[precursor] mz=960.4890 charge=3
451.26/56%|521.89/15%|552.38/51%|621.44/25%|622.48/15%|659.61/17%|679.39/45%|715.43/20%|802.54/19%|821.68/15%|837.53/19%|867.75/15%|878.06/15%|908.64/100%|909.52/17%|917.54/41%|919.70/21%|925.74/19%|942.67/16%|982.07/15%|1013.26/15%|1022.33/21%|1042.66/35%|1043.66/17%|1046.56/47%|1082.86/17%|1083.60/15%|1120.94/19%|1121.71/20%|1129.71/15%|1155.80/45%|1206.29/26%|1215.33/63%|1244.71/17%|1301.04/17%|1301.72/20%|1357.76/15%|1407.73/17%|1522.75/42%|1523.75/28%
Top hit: [TMTpro]-IQSYFVSDYDPTIEDSYTK[TMTpro] [very strong]
Calculated monoisotopic mass: 2878.4410 Da
Explained intensity: 70%
Bonds covered: 11 of 18
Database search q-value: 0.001
Protein: Ras-related protein R-Ras (RRAS, P10301)
Protein positions: 50-68
Organism: Homo sapiens
Peptide ends: one end was not made by the enzyme
Peaks accounted for:
451.26/56% <y1>|521.89/15% <b6++>|552.38/51% <y2>|621.44/25% <unassigned>|622.48/15% <unassigned>|659.61/17% <unassigned>|679.39/45% <y9++>|715.43/20% <y3>|802.54/19% <y4>|821.68/15% <unassigned>|837.53/19% <unassigned>|867.75/15% <unassigned>|878.06/15% <unassigned>|908.64/100% <b13-H2O++>|909.52/17% <unassigned>|917.54/41% <y5>|919.70/21% <y13++>|925.74/19% <unassigned>|942.67/16% <unassigned>|982.07/15% <b14++>|1013.26/15% <unassigned>|1022.33/21% <unassigned>|1042.66/35% <b6 or y15++>|1043.66/17% <unassigned>|1046.56/47% <y6>|1082.86/17% <b16++>|1083.60/15% <unassigned>|1120.94/19% <unassigned>|1121.71/20% <unassigned>|1129.71/15% <b7>|1155.80/45% <b17-H2O++>|1206.29/26% <b18-H2O++>|1215.33/63% <b18++>|1244.71/17% <b8>|1301.04/17% <unassigned>|1301.72/20% <unassigned>|1357.76/15% <y9>|1407.73/17% <b9>|1522.75/42% <b10>|1523.75/28% <b10 13C>

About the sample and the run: The sample was taken from Homo sapiens. Conditions of this sample: material: retina (macular punch inferior to fovea); mixed in multiplex: post-mortem interval 12 h and 18 h, 7 donors; fraction: high pH fraction 27% acetonitrile. Digested with trypsin. Instrument and fragmentation method: Orbitrap Eclipse, CID. Fragment m/z values are accurate only to about 0.5.